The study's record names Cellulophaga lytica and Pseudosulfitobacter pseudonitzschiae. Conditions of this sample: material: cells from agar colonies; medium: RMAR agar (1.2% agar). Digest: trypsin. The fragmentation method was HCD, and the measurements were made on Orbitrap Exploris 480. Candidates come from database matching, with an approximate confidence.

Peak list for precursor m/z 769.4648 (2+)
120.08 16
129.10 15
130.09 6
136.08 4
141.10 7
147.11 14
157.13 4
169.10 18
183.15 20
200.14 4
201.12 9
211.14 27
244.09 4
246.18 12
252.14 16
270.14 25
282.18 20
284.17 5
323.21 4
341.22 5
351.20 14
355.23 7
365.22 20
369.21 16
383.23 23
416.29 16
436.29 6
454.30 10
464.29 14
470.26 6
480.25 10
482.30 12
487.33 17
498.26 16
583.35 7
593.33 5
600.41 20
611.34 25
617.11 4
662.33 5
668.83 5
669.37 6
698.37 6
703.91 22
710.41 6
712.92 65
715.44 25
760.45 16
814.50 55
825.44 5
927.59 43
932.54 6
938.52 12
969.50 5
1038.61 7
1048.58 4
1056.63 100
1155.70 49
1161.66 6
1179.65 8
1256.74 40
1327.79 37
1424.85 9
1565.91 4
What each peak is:
147.11 y1
246.18 y2
416.29 y4
487.33 y5
600.41 y6
715.44 y7
814.50 y8
927.59 y9
1056.63 y10
1155.70 y11
1256.74 y12
1327.79 y13
1424.85 y14
712.92 y14 2+
211.14 b2
282.18 b3
383.23 b4
482.30 b5
611.34 b6
938.52 b9
1179.65 b12
129.10 y1-H2O
130.09 y1-NH3
1038.61 y10-H2O
365.22 b4-H2O
464.29 b5-H2O
593.33 b6-H2O
1161.66 b12-H2O
183.15 a2
454.30 a5
583.35 a6
141.10 PA-CO internal
169.10 PA internal
201.12 TV internal
252.14 PAT-H2O internal
270.14 PAT internal
341.22 AGLV internal
369.21 PATV internal
498.26 PATVE internal
Matches:
* LPATVEIVDIAGLVK, 99%
Modified residues: none
Calculated mass: 1536.9127 Da
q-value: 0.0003
Source protein: Ribosome-binding ATPase YchF (ychF, F0RCS1)
Location: 62-76